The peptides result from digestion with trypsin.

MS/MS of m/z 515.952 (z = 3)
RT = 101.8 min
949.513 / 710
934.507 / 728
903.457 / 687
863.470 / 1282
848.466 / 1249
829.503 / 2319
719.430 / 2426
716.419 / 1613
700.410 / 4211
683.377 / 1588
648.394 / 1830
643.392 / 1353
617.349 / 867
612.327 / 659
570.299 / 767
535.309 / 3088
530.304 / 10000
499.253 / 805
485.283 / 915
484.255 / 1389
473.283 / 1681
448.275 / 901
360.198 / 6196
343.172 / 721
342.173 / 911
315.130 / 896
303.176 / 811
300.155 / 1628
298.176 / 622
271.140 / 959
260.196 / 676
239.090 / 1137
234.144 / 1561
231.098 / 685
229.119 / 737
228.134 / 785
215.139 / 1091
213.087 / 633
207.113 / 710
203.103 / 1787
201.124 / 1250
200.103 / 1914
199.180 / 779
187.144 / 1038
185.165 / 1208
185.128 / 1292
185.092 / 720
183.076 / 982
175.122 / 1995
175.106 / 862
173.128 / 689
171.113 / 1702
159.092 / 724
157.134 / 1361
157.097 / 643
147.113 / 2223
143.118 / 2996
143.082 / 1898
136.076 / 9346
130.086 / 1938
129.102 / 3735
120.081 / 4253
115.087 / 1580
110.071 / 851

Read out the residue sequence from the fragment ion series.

Charge 3+ and m/z 515.952 put the neutral mass of the precursor at 1544.834 Da.

Take water plus a proton (19.018) as the start and read the y series from the C-terminus:
y1 175.122: +156.104 = R
y 303.176: +128.054 = a gap (could be Q, or A + G, in either order)
y 360.198: +57.022 = G
y 473.283: +113.085 = L/I
y 530.304: +57.021 = G
y 643.392: +113.088 = L/I
y 700.410: +57.018 = G
y 863.470: +163.060 = Y
y 934.507: +71.037 = A
Intact peptide (MH+) less the final y ion: 611.33 = a stretch of undetermined residues

b ladder, read from the N-terminal end, beginning with a proton (1.007):
b2 200.103: +199.096 = a gap (could be A + Q, in either order)
b3 315.130: +115.027 = D
b5 499.253: +184.123 = a gap (could be A + L/I, in either order)
b6 612.327: +113.074 = L/I
b7 683.377: +71.050 = A
b9 903.457: +220.080 = a gap (could be G + Y, in either order)

Sequence with mass gaps: <gap 199.096>D<gap 184.123>LAYGLGLG<gap 128.054>R. L is written for L/I.

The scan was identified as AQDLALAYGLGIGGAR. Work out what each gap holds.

199.096: AQ, 199.096 by calculation
184.123: LA, 184.121 by calculation
128.054: GA, 128.059 by calculation
Its calculated mass is 1544.831 Da, and the precursor gives 1544.834.

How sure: 99%
Assignments:
y1	175.122
y3	303.176
y4	360.198
y5	473.283
y6	530.304
y7	643.392
y8	700.410
y9	863.470
y10	934.507
b2	200.103
b3	315.130
b5	499.253
b6	612.327
b7	683.377
b9	903.457
y4-NH3	343.172
b2-NH3	183.076
int GL-CO	143.118
int LA-CO	157.134
int GL	171.113
int LA	185.128
int DL-CO	201.124
int GLG	228.134
int DL	229.119
int DLA	300.155
imm(Y)	136.076